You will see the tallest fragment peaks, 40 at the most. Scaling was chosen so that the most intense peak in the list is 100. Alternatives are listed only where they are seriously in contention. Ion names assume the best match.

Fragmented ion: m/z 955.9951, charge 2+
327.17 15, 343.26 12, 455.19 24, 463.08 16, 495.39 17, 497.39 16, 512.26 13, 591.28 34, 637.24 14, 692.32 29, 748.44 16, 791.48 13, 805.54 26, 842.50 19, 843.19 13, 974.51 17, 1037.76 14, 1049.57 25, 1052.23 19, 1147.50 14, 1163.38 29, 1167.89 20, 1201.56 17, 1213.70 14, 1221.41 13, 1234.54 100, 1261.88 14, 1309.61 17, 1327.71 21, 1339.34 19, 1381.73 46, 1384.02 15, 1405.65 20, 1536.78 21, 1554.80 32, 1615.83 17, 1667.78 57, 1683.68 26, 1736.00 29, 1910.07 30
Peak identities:
- b5-H2O, 512.26
- y5, 591.28
- y6, 692.32
- b7, 748.44
- y7, 805.54
- y10, 1163.38
- b11-H2O, 1201.56
- y11, 1234.54
- y12, 1381.73
- b14-H2O, 1536.78
- b14, 1554.80
- b15, 1667.78
Top hit: EVSTLFADNEITSFLPK
Reliability: 99%
Also possible: -
Modifications: none | Chemical formula: C87H135N19O29 | Mass error: +4.4 ppm | Bond coverage: 8 of 16 | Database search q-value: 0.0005 | Precursor neutral mass: 1909.976 Da

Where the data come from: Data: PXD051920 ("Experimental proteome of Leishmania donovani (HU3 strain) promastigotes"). Sampled organism(s): Leishmania donovani. Protein digestion was performed with trypsin. Recorded on LTQ Orbitrap Velos. MS2 resolution: low (0.5 m/z tolerance).